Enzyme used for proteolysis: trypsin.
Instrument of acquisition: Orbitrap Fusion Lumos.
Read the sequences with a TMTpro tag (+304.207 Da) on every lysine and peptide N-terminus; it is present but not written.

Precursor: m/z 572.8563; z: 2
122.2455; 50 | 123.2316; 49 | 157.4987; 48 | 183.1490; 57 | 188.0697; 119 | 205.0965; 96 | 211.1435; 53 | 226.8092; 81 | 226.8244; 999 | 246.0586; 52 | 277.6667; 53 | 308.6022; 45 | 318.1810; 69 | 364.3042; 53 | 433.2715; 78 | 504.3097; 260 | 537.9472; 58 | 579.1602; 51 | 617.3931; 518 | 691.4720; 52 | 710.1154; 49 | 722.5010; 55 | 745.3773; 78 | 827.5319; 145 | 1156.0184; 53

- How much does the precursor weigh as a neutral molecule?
  1143.698 Da [(m/z − 1.00728) × 2].

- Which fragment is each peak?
  * 205.0965 = y1 +W
* 318.1810 = y2 +L
* 433.2715 = b1 +Q
* 504.3097 = b2 +A
* 617.3931 = b3 +L
* 827.5319 = b5 +PL

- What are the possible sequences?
  #1 QALPLLW [98%]

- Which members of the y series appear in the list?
  y1 and y2.